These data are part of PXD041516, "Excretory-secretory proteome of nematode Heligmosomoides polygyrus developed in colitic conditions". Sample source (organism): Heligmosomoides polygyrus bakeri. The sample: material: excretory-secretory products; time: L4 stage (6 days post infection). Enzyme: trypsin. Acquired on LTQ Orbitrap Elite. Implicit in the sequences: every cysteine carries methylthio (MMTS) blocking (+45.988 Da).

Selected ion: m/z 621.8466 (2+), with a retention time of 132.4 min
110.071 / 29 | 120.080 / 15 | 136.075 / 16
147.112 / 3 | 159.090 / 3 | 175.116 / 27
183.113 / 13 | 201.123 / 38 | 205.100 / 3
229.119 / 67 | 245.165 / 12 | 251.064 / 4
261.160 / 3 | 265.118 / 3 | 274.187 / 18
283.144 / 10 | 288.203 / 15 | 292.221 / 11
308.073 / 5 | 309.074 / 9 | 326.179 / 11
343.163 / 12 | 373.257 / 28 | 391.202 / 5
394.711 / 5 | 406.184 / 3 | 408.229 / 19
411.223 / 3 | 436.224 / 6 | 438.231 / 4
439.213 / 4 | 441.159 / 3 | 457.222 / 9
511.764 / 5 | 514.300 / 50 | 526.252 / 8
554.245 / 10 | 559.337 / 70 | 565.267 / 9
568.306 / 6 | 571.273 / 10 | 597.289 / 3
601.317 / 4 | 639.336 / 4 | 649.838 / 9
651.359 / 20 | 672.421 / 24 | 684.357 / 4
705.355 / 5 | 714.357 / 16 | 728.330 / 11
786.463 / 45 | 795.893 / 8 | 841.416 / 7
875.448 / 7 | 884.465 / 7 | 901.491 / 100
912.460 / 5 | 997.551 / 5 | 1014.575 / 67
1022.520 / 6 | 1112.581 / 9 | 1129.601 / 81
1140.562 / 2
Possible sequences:
* IDIDNLWVVR, 99%
Chemical formula: C57H91N15O16
Mass error: +1.5 ppm
Cleavages seen: 8 of 9
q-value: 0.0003
Measured neutral mass: 1241.679 Da
Identified fragments:
- 159.090: imm. W
- 201.123: a2
- 229.119: b2
- 274.187: y2
- 343.163: internal IDN
- 373.257: y3
- 554.245: b5-NH3
- 559.337: y4
- 571.273: b5
- 672.421: y5
- 684.357: b6
- 786.463: y6
- 884.465: y7-NH3
- 901.491: y7
- 997.551: y8-NH3
- 1014.575: y8
- 1112.581: y9-NH3
- 1129.601: y9